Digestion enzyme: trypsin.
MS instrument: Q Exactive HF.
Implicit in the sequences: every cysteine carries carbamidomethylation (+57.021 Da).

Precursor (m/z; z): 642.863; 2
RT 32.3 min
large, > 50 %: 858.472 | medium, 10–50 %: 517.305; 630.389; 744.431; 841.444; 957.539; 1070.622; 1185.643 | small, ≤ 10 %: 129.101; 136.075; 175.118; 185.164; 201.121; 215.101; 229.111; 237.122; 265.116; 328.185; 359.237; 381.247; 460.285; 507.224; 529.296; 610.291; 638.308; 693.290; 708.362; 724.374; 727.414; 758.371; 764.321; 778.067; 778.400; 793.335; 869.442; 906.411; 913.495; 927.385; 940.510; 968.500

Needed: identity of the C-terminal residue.
Arginine, i.e. R.

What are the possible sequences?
{"VDLVNNLGTIAR": "99%"}

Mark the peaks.
y8+ (858.472), y9+ (957.539), y5+ (517.305), y7+ (744.431), y6+ (630.389), y8-NH3+ (841.444), y11+ (1185.643), y10+ (1070.622), y9-NH3+ (940.510), b3+ (328.185), b2+ (215.101), y1+ (175.118), y4+ (460.285), b6-NH3+ (638.308), y3+ (359.237)

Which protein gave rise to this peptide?
Histidine kinase/HSP90-like ATPase domain-containing protein (PPAR00522_LOCUS4329, A0A7S0YC02, Polytomella parva), residues 88 to 99 (shared; other genes: 1).

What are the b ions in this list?
b2 and b3.